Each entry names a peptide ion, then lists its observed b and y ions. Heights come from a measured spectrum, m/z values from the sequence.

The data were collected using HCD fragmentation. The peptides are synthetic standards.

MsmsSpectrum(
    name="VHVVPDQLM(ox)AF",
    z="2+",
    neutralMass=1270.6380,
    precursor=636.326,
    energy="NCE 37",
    mz_values=[166.086,237.135,266.666,324.179,336.203,384.159,388.208,435.271,444.751,518.268,532.324,647.351,775.410,837.381,888.494,936.450,1035.518,1035.529,1106.566],
    intensity_values=[32.23,62.50,1.89,4.82,100.00,6.37,9.91,68.36,2.67,0.56,1.48,15.03,67.29,1.84,19.51,1.06,2.18,2.18,0.58],
    annotation=["y1","b2","b5^2","b6^2","b3","y3","b7^2","b4","b8^2","b9^2","b5","b6","b7","y7","b8","y8","y9","b9","b10"]
)

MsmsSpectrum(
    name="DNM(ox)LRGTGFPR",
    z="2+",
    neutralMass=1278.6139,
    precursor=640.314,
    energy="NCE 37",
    mz_values=[175.119,230.077,272.172,377.113,419.240,452.262,476.262,577.309,582.801,634.331,790.432,861.388,1008.457],
    intensity_values=[100.00,38.99,36.18,5.38,6.96,26.37,32.28,18.69,27.39,98.14,5.80,5.54,16.56],
    annotation=["y1","b2","y2","b3","y3","y8^2","y4","y5","y10^2","y6","y7","b8","b9"]
)

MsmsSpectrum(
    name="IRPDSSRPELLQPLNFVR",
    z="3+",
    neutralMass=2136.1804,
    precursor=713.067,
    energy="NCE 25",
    mz_values=[175.119,270.192,373.221,406.722,482.272,519.770,632.854,696.883,745.436,784.949,828.465,858.973,873.494,932.507,934.505,982.042,986.578,1099.662,1325.758],
    intensity_values=[24.67,34.47,3.30,21.23,37.06,8.41,3.18,26.42,17.30,4.82,67.53,5.41,7.50,4.65,100.00,31.25,7.21,5.01,5.41],
    annotation=["y1","b2","y6^2","b7^2","b4","b9^2","b11^2","b12^2","y6","y13^2","y14^2","b15^2","y7","b16^2","y16^2","b17^2","y8","y9","y11"]
)

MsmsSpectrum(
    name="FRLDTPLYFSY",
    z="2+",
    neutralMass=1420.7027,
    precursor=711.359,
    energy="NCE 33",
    mz_values=[182.081,269.113,304.177,317.171,365.698,416.182,417.261,422.240,503.771,532.288,577.306,579.245,620.822,633.336,730.388,789.382,843.472,1006.536,1153.604,1240.636],
    intensity_values=[52.44,79.59,2.67,0.56,14.45,9.37,1.58,4.92,9.70,25.78,2.83,0.93,1.00,23.90,1.68,1.49,94.04,100.00,28.20,5.56],
    annotation=["y1","y2","b2","b5^2","b6^2","y3","b3","b7^2","b8^2","b4","b9^2","y4","b10^2","b5","b6","y6","b7","b8","b9","b10"]
)

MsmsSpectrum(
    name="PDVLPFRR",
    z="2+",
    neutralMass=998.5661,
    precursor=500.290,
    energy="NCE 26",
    mz_values=[175.119,213.087,288.174,312.155,344.716,394.250,425.239,451.764,575.341,688.425,787.494,825.462,902.521],
    intensity_values=[16.43,12.45,6.60,21.44,5.29,100.00,5.02,4.58,23.83,4.45,1.16,6.48,1.30],
    annotation=["y1","b2","y4^2","b3","y5^2","y6^2","b4","y7^2","y4","y5","y6","b7","y7"]
)

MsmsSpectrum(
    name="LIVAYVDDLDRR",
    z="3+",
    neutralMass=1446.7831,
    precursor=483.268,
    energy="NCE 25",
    mz_values=[166.114,175.119,227.175,280.169,326.244,331.220,337.683,395.196,397.281,444.730,526.262,559.331,560.344,561.781,611.315,667.857,674.358,789.385],
    intensity_values=[0.71,0.79,11.25,0.93,1.34,3.85,1.97,0.22,0.20,1.76,8.22,0.72,0.19,21.81,100.00,9.03,0.78,0.25],
    annotation=["y2^2","y1","b2","y4^2","b3","y2","y5^2","y6^2","b4","y7^2","y8^2","y4","b5","y9^2","y10^2","y11^2","y5","y6"]
)

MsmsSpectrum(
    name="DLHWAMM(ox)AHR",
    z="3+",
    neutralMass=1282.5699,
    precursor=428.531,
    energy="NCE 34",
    mz_values=[156.593,175.119,192.111,229.118,265.629,312.178,366.177,366.668,383.215,451.188,459.707,528.237,530.250,552.257,623.294,661.291,732.328,754.334,918.407],
    intensity_values=[9.61,100.00,6.45,6.74,6.10,37.26,46.75,5.57,69.63,9.00,7.56,7.86,17.04,14.11,28.96,7.38,8.53,5.55,2.23],
    annotation=["y2^2","y1","y3^2","b2","y4^2","y2","b3","y6^2","y3","b7^2","y7^2","y8^2","y4","b4","b5","y5","y6","b6","y7"]
)

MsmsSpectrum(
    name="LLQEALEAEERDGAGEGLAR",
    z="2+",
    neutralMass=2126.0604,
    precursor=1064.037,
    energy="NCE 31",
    mz_values=[175.119,227.175,246.156,355.234,359.240,416.262,484.277,501.260,545.304,555.314,565.781,602.326,665.821,668.398,673.363,730.384,786.884,797.440,822.403,845.411,868.477,884.921,886.924,950.953,997.520,1001.512,1007.495,1126.563,1130.555,1282.664,1330.635,1397.691,1582.771,1711.813,1952.956],
    intensity_values=[35.79,5.79,5.88,11.95,2.52,47.14,6.82,7.44,3.04,12.48,17.76,8.14,36.16,6.29,2.88,100.00,3.64,7.74,28.76,13.16,3.85,2.68,4.05,4.66,5.03,8.69,3.84,3.17,7.45,4.10,2.83,42.04,1.79,9.01,2.80],
    annotation=["y1","b2","y2","b3","y3","y4","b4","y10^2","y5","b5","y11^2","y6","y13^2","b6","y7","y8","y15^2","b7","y16^2","y9","b8","b17^2","y17^2","y18^2","b9","y10","y19^2","b10","y11","b11","y13","b12","b15","b16","b19"]
)